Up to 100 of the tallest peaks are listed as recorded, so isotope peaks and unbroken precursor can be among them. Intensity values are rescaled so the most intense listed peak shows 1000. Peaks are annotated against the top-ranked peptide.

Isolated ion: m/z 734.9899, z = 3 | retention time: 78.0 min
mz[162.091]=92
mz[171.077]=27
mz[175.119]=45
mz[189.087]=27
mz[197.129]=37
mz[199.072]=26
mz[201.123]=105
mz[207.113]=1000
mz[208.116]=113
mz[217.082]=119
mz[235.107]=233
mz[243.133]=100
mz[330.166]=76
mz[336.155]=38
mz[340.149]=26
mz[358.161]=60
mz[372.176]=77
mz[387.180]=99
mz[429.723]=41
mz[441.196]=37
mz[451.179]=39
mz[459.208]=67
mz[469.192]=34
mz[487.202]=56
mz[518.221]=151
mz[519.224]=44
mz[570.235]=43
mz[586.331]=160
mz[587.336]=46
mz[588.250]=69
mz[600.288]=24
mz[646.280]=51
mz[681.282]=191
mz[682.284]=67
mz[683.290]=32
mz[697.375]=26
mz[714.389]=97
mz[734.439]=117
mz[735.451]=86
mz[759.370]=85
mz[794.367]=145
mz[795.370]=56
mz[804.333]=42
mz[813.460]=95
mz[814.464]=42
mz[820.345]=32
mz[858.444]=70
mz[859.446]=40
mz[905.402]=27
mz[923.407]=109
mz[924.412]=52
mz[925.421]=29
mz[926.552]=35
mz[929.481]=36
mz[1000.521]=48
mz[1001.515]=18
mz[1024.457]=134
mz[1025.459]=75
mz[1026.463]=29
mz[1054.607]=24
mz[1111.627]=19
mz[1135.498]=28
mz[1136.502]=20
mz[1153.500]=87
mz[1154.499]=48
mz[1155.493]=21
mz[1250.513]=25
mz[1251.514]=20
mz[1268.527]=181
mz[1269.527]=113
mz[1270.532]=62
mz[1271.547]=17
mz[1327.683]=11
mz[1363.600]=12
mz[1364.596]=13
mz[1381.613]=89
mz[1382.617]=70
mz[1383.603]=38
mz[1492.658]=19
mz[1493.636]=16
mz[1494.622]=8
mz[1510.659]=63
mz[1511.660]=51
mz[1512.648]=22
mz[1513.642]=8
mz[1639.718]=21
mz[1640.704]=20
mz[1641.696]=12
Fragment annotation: 387.180 = y3 +CHK; 518.221 = y4 +M; 681.282 = y5 +Y; 794.367 = y6 +L; 923.407 = y7 +E; 1024.457 = y8 +T; 1153.500 = y9 +E; 1268.527 = y10 +D; 1381.613 = y11 +L; 1510.659 = y12 +E; 820.345 = y13++ +E; 235.107 = b2 +SF; 336.155 = b3 +T; 451.179 = b4 +D; 905.402 = y7-H2O; 1135.498 = y9-H2O; 1250.513 = y10-H2O; 1363.600 = y11-H2O; 1364.596 = y11-NH3; 1492.658 = y12-H2O; 1493.636 = y12-NH3; 804.333 = b7-H2O; 207.113 = a2; 189.087 = internal TD-CO; 199.072 = internal TD-H2O; 217.082 = internal TD; 243.133 = internal LE; 330.166 = internal TDL; 340.149 = internal DLE-H2O; 358.161 = internal DLE; 372.176 = internal LEE; 459.208 = internal TDLE; 487.202 = internal DLEE; 208.116 = a2 isotope; 519.224 = y4 isotope; 682.284 = y5 isotope; 683.290 = y5 2nd isotope; 795.370 = y6 isotope; 924.412 = y7 isotope; 925.421 = y7 2nd isotope; 1025.459 = y8 isotope; 1026.463 = y8 2nd isotope; 1136.502 = y9-H2O isotope; 1154.499 = y9 isotope; 1155.493 = y9 2nd isotope; 1251.514 = y10-H2O isotope; 1269.527 = y10 isotope; 1270.532 = y10 2nd isotope; 1271.547 = y10 3rd isotope; 1382.617 = y11 isotope; 1511.660 = y12 isotope
Best match: SFTDLEELDETELYMCHK
Posterior probability: 0.99
Other candidates: none close
Modifications: none; Molecular formula: C95H143N21O35S2; Precursor mass error: -0.8 ppm; Intensity explained: 71%; Cleavages seen: 14 of 17; Protein's organism: Mus musculus; Order not shown by the fragments: S1-F2, C16-K18

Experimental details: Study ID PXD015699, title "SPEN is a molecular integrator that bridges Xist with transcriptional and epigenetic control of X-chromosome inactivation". This sample is of Mus musculus origin. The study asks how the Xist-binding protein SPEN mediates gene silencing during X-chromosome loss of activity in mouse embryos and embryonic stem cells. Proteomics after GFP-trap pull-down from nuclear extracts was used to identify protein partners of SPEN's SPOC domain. The sample: material: nuclear extract; extract: GFP-trap immunoprecipitate. Peptides were generated by digestion with trypsin. Measured on Q Exactive HF-X (HCD).